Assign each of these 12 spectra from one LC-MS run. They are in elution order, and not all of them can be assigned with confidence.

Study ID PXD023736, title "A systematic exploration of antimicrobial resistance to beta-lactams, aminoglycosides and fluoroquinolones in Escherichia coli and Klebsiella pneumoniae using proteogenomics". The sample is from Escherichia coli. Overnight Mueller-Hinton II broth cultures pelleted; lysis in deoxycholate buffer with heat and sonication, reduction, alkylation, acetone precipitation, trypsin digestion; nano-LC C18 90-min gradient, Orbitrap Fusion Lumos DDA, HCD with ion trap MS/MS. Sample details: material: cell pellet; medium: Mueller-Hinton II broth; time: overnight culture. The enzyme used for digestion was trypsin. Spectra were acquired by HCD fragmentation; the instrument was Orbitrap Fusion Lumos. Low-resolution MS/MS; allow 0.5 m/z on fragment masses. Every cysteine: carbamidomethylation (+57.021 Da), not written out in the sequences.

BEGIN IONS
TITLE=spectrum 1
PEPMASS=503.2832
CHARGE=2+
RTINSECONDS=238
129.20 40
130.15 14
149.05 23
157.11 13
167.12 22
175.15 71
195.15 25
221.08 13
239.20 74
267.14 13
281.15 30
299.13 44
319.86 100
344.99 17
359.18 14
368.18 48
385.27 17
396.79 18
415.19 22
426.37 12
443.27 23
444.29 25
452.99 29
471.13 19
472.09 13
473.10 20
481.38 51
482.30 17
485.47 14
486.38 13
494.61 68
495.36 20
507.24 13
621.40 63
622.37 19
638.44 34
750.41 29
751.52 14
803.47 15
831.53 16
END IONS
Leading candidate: THEPRPLR [fair]
Assignments: y1-H2O 157.11, y1 175.15, b2-H2O 221.08, b2 239.20, y5^2 319.86, b3 368.18, y3 385.27, y7^2 452.99, precursor-H2O^2 494.61, b5 621.40, b5+i 622.37, y5 638.44, y6-NH3 750.41, y6-NH3+i 751.52, a7 803.47, b7 831.53

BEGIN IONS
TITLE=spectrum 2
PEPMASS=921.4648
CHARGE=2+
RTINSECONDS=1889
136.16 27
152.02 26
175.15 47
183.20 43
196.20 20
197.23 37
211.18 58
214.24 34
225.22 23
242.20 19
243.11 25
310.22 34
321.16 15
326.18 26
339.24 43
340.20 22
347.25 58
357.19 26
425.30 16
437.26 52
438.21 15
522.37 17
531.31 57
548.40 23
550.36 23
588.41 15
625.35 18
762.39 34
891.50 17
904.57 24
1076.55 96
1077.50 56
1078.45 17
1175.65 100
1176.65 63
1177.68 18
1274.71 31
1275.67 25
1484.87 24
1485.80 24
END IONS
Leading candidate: no confident match

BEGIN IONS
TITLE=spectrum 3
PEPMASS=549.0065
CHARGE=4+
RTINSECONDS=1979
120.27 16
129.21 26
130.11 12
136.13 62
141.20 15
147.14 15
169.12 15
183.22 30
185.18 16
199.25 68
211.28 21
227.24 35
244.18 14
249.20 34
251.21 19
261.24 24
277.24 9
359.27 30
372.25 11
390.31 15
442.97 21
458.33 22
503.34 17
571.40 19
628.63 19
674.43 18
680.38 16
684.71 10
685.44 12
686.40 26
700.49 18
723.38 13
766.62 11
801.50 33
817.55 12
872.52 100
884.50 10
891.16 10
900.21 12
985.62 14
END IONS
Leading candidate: unknown

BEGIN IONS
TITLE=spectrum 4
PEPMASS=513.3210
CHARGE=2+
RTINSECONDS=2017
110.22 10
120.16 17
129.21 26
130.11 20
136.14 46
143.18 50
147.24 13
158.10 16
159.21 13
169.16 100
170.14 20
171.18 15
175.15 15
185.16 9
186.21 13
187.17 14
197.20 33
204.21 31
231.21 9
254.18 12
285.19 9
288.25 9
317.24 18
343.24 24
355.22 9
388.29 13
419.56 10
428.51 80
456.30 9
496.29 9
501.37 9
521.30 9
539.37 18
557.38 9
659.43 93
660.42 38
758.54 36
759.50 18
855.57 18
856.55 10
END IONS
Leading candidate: GIPVGTLAIGK [firm]
Mods: none
Precursor mass error: -0.6 ppm
Backbone bonds with an ion: 8 of 10
Organism: Escherichia coli
Residues the ladder does not order: G1-I2, G5-T6
Assignments: y1-H2O 129.21, a2 143.18, y1 147.24, b2 171.18, y2-H2O 186.21, y2-NH3 187.17, y2 204.21, y3 317.24, y4 388.29, y9^2 428.51, y5 501.37, y7 659.43, y7+i 660.42, y8 758.54, y8+i 759.50, y9 855.57, y9+i 856.55

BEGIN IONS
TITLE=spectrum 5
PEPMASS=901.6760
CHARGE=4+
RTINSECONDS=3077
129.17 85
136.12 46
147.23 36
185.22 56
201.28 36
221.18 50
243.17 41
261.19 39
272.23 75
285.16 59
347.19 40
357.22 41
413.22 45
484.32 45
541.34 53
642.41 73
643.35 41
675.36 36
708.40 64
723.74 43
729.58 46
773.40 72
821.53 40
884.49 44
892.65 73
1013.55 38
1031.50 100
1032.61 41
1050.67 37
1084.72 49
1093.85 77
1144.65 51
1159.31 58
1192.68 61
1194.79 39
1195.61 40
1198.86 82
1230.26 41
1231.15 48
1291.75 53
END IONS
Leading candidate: M(ox)HQFDKVEMVQIVRPEDSMAALEEMTGHAEK as its M+1 isotope [good]
Mods: oxidation on M1
Backbone bonds with an ion: 13 of 30
Residues the ladder does not order: M1-H2, F4-D5, K6-S18, L22-E24, A29-E30
Assignments: y1-H2O 129.17, y1 147.23, b2 285.16, y3 347.19, b3 413.22, y4 484.32, y5 541.34, y6 642.41, b5 675.36, b18^3 729.58, y7 773.40, b7-H2O or y8-H2O 884.49, y9 or b8 1031.50, b18^2 1093.85, y10 1144.65, b19^2 1159.31, b20^2 1194.79, b21^2 1230.26

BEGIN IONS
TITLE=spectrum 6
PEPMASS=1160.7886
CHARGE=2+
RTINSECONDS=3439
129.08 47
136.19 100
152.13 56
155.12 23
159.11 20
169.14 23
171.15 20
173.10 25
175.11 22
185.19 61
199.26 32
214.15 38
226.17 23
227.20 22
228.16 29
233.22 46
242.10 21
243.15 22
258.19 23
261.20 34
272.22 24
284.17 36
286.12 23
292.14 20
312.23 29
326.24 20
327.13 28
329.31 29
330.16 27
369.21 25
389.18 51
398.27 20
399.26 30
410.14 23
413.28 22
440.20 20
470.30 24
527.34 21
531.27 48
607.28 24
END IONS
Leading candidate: unassigned

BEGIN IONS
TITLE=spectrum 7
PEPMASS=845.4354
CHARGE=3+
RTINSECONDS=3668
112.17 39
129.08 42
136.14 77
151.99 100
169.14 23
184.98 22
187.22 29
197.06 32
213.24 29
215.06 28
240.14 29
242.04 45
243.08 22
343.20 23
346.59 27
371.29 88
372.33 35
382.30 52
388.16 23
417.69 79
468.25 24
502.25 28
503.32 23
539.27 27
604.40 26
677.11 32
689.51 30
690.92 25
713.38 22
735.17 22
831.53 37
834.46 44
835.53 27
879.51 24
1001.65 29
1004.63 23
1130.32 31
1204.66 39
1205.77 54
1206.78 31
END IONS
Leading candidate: HNALNAAAAVAVATEEGIDDEAILR [fair]
Assignments: b7^2 346.59, b8^2 382.30, b9^2 417.69, b6-NH3 604.40, y7 831.53, b9 834.46, b9+i 835.53, y9 1001.65, b11 1004.63

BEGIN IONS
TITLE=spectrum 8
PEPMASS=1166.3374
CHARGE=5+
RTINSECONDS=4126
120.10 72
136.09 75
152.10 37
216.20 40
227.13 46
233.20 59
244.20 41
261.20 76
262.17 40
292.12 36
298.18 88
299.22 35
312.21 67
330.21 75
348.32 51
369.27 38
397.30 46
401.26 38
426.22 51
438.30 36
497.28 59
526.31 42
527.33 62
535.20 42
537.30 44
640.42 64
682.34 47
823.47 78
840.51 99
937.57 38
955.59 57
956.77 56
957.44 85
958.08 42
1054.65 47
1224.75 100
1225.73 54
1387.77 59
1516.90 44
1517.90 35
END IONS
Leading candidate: no peptide assigned

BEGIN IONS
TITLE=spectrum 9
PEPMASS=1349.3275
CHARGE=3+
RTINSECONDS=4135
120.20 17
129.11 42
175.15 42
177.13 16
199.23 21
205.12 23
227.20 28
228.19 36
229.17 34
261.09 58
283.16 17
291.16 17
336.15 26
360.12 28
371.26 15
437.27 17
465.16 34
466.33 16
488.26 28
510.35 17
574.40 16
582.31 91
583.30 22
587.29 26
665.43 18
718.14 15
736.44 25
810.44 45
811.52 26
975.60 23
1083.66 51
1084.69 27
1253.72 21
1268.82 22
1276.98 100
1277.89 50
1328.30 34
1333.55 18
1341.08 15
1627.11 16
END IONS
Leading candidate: unassigned

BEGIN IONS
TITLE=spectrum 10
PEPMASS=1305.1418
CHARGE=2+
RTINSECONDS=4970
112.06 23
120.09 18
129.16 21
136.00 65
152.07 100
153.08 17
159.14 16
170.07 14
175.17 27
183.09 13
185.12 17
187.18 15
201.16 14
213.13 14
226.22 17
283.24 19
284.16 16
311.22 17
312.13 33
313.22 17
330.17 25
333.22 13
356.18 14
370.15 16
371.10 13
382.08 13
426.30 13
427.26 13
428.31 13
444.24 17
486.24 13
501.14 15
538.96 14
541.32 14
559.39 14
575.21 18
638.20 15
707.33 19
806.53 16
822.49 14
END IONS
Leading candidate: no reliable match

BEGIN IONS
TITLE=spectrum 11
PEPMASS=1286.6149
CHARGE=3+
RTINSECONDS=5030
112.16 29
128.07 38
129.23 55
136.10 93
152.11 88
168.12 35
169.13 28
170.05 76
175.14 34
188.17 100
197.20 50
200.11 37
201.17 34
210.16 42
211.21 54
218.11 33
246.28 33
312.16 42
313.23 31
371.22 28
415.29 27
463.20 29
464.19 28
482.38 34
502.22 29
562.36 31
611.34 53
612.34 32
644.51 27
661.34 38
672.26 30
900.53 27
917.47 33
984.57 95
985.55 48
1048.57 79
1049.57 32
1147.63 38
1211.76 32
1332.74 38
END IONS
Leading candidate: not identified

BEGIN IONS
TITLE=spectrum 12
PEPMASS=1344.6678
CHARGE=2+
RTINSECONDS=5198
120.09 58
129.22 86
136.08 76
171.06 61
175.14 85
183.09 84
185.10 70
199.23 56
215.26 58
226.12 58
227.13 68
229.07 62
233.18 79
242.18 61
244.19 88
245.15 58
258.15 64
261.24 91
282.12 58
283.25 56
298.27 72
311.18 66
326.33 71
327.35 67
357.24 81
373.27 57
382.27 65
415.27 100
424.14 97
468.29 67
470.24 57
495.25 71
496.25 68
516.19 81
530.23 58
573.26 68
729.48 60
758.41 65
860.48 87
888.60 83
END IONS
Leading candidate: none found